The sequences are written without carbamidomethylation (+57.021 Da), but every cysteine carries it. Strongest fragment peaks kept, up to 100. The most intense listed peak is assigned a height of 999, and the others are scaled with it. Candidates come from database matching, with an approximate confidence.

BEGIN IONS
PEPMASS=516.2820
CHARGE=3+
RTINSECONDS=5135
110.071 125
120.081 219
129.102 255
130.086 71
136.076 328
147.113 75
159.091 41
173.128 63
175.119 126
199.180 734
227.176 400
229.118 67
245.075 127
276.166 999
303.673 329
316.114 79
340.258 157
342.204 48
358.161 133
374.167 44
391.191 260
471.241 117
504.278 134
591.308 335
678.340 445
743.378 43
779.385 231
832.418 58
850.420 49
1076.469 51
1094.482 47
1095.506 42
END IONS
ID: ILILDEATSSIDTR [confident]
PTMs: none
From protein: ABC transporter ATP-binding protein (IGS65_002855, A0AAX1K3S8)
Position in protein: 498-511
Taxon: Streptococcus mutans
Measured neutral mass: 1545.824 Da
Stretches of unproven order: D5-E6
Peak assignments: 175.119 y1; 199.180 a2; 227.176 b2; 229.118 int LD; 245.075 int DE; 276.166 y2; 316.114 int DEA; 340.258 b3; 342.204 int ILD; 358.161 int LDE; 374.167 y3-NH3; 391.191 y3; 471.241 int ILDE; 504.278 y4; 591.308 y5; 678.340 y6; 779.385 y7; 832.418 y8-H2O; 850.420 y8; 1076.469 y10-H2O; 1094.482 y10

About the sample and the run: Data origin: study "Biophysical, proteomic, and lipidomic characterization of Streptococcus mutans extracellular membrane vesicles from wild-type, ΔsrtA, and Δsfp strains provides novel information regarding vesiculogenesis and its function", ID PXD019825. The sample under study is from Streptococcus mutans serotype C. Experimental condition: material: cytoplasmic membrane; medium: Terleckyj defined medium; genotype: wild type. Cleavage enzyme: trypsin. Note that the instrument was Q Exactive HF.